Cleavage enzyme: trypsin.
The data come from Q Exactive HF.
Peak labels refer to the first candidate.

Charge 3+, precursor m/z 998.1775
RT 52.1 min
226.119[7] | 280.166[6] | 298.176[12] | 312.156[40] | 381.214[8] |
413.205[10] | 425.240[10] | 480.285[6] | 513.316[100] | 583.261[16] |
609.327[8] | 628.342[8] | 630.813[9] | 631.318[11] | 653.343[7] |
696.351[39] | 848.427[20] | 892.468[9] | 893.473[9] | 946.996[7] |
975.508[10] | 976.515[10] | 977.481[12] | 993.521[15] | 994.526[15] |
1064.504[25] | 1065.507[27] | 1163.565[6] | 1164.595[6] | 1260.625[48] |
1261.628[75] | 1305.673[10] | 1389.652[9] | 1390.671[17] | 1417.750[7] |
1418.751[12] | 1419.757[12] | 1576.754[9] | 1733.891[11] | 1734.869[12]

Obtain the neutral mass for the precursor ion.
The m/z less the proton mass (1.00728), all multiplied by 3, is 2991.511 Da.

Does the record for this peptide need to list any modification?
No modifications to list.

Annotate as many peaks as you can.
m/z 513.316: y4
m/z 628.342: y5 +D
m/z 848.427: y7 +GY
m/z 977.481: y8 +E
m/z 1064.504: y9 +S
m/z 1163.565: y10 +V
m/z 1260.625: y11 +P
m/z 630.813: y11^2
m/z 1389.652: y12 +E
m/z 583.261: b5
m/z 696.351: b6 +L
m/z 892.468: b8 +PV
m/z 993.521: b9 +T
m/z 1417.750: b13
m/z 975.508: b9-H2O
m/z 226.119: int. PQ
m/z 280.166: int. PVT-H2O
m/z 298.176: int. PVT
m/z 312.156: int. PVD
m/z 413.205: int. TPVD
m/z 425.240: int. PVDL
m/z 609.327: int. PVTPVD
m/z 631.318: y11^2 M+1
m/z 893.473: b8 M+1
m/z 976.515: b9-H2O M+1
m/z 994.526: b9 M+1
m/z 1065.507: y9 M+1

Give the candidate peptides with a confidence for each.
LSNHMLPVTPVDLWEPVSEGYDPQLR
Chance of being right: 99%

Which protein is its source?
Juvenile hormone binding protein (Q94607, Locusta migratoria), residues 268 to 293.

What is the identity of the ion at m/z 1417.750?
The m/z 1417.750 peak is b13, meaning the first 13 residues (LSNHMLPVTPVDL), charge 1+.